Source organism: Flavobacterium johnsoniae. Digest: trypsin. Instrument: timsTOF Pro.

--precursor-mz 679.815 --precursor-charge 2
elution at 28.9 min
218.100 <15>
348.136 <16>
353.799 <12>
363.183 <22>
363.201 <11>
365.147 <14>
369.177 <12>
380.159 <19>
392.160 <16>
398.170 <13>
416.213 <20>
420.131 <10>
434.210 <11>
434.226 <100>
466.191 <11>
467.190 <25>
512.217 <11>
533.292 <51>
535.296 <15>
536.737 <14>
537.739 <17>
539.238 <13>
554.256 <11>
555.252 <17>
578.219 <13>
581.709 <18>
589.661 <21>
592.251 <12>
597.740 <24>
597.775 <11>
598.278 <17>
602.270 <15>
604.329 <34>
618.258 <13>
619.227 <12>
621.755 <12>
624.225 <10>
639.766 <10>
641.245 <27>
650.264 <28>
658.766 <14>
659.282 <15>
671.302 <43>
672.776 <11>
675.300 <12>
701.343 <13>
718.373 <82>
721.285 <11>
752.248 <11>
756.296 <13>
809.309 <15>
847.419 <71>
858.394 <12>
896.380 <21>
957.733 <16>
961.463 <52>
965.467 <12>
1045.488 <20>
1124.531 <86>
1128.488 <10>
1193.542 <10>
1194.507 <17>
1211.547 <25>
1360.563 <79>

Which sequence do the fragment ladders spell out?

Neutral precursor mass: 1357.615 Da, from m/z 679.815 at charge 2+.

y series | from C-terminus | start H2O + H+ (19.018):
y? 363.183: +344.165 = an open gap
y? 434.226: +71.043 = A
y? 533.292: +99.066 = V
y? 604.329: +71.037 = A
y? 718.373: +114.044 = N
y? 847.419: +129.046 = E
y? 961.463: +114.044 = N
y? 1124.531: +163.068 = Y
y? 1211.547: +87.016 = S
Remainder from the last y ion to MH+: 147.08 = F

b ions read from the N-terminal end; the starting point is a proton (1.007):
b? 398.170: +397.163 = an open gap
b? 512.217: +114.047 = N
b? 641.245: +129.028 = E

From these steps alone: FSYNENAVA[344.165 Da].

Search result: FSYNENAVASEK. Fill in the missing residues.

SEK weighs 344.170, for the gap of 344.165.
Its calculated mass is 1357.615 Da, and the precursor gives 1357.615.

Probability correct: 99%
Explained peaks: 363.183 (y3), 365.147 (int(SYN)), 380.159 (b3-H2O), 398.170 (b3), 416.213 (y4-H2O), 434.226 (y4), 512.217 (b4), 533.292 (y5), 554.256 (y10-NH3++), 597.775 (y11-NH3++), 604.329 (y6), 624.225 (b5-NH3), 641.245 (b5), 671.302 (precursor-NH3++), 701.343 (y7-NH3), 718.373 (y7), 809.309 (b7-NH3), 847.419 (y8), 961.463 (y9), 1124.531 (y10), 1193.542 (y11-H2O), 1194.507 (b11-H2O), 1211.547 (y11)